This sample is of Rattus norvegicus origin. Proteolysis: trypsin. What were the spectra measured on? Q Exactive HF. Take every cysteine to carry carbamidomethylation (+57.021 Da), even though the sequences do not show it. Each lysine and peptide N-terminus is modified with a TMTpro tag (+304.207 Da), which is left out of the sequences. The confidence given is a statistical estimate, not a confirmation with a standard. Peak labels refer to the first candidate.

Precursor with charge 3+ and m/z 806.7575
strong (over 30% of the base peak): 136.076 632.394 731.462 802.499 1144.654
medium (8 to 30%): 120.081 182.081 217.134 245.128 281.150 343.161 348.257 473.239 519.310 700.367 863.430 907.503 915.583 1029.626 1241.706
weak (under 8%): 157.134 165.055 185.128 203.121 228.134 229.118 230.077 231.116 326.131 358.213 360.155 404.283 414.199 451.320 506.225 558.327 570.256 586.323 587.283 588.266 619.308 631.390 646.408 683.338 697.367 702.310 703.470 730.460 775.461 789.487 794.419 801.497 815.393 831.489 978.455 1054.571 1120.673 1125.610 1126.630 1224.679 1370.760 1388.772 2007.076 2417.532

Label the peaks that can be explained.
y1 182.081, y2 281.150, b1 404.283, b2 519.310, b3 632.394, b4 731.462, b5 802.499, b6 915.583, b7 1029.626, b8 1144.654, b9 1241.706, b10 1388.772, b15 2007.076, b9-NH3 1224.679, b10-H2O 1370.760, a4 703.470, int AI-CO 157.134, int AI 185.128, int MV-CO 203.121, int PF-CO 217.134, int IN 228.134, int DI 229.118, int ND 230.077, int MV 231.116, int PF 245.128, int IND 343.161, int PFI 358.213, int DPF 360.155, int AIND 414.199, int DPFI 473.239, int DLNY 506.225, int PFIDL 586.323, int PFIDLN 700.367, Imm-F 120.081, Imm-Y 136.076

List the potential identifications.
* VDIVAINDPFIDLNYMVY (99%)

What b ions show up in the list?
b1, b2, b3, b4, b5, b6, b7, b8, b9, b10 and b15.

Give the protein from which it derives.
Glyceraldehyde-3-phosphate dehydrogenase (Gapdh, P04797), residues 26 to 43; the same sequence is also encoded elsewhere (other genes: 7).